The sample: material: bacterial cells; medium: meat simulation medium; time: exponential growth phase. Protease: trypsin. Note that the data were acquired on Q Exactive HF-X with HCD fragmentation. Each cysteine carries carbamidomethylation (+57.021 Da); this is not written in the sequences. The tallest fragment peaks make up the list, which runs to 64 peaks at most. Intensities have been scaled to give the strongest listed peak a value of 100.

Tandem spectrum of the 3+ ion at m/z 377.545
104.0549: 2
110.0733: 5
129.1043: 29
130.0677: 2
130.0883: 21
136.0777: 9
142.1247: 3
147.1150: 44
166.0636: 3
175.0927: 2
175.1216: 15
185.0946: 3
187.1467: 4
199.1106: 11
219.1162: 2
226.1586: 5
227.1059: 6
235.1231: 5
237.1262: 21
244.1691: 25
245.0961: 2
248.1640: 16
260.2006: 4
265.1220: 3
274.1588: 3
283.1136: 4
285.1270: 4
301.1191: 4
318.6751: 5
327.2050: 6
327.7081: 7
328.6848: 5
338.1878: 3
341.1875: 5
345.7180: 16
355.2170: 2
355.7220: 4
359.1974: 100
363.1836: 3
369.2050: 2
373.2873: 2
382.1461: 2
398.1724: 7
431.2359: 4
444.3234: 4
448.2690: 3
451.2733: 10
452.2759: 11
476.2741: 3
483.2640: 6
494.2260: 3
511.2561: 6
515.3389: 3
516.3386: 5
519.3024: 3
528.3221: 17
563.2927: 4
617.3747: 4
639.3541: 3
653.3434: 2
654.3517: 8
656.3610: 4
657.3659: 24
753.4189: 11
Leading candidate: LTYPHQLMK
Confidence in the match: fairly confident
Intensity explained: 24%
Bond coverage: 4 of 8
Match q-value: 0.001
Protein: Ribosomal RNA large subunit methyltransferase H (rlmH, A0A1D2LF38)
Protein's organism: Brochothrix thermosphacta
Stretches of unproven order: L1-Y3, Q6-M8
Identified fragments: y1+ at 147.1150, y1-H2O+ at 129.1043, y1-NH3+ at 130.0883, y6+ at 753.4189, Imm-Y at 136.0777, y5++ at 328.6848, Imm-H at 110.0733, y5+ at 656.3610, a2+ at 187.1467, y4+ at 519.3024, Imm-M at 104.0549